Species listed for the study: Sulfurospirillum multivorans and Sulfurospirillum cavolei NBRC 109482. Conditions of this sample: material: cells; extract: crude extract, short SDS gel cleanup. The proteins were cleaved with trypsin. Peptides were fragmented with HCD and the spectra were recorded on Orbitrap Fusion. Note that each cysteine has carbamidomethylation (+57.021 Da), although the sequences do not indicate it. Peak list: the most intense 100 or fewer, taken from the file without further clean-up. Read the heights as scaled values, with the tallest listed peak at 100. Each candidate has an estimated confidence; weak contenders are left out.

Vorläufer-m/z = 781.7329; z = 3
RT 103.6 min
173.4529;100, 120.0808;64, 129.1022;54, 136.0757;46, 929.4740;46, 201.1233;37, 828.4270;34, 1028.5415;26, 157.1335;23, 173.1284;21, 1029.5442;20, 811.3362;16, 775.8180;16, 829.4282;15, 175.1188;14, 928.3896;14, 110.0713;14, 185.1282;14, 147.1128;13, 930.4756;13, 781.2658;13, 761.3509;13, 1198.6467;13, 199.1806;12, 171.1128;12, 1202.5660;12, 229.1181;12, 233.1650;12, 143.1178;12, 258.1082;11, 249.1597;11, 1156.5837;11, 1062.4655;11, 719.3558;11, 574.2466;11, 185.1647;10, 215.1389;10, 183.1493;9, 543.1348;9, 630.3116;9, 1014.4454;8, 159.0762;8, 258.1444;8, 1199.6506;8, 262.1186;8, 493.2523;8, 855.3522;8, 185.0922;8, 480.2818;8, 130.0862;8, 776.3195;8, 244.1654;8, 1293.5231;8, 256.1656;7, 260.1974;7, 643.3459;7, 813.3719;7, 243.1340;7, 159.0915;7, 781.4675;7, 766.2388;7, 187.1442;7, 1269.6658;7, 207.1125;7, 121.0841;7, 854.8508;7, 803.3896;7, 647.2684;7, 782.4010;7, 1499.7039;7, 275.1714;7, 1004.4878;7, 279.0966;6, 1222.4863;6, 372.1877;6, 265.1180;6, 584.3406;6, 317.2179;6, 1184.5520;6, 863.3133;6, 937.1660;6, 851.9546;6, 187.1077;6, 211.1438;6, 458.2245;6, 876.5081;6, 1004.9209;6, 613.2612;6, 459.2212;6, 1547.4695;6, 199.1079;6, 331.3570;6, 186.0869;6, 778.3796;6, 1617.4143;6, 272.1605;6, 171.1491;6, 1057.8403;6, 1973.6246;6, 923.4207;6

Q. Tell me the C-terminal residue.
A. It is lysine (K).

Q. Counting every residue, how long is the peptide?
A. The peptide is 24 residues long.

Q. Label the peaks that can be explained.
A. y1-H2O = 129.1022, y1-NH3 = 130.0862, Y immonium = 136.0757, y1 = 147.1128, b2 = 159.0762, internal VSA = 258.1444, y2 = 260.1974, y3 = 317.2179, internal NVSA = 372.1877, y4 = 480.2818, b6 = 574.2466, y5 = 643.3459, b9-H2O = 813.3719, y7 = 828.4270, y7 13C = 829.4282, y8 = 929.4740, y8 13C = 930.4756, b12-H2O = 1014.4454, y9 = 1028.5415, y9 13C = 1029.5442, b14-H2O = 1184.5520, y11 = 1198.6467, y11 13C = 1199.6506, b14 = 1202.5660

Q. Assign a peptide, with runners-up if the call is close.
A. ASSDNVSAVGGSLGIVTGQYYGLK - firm, 99%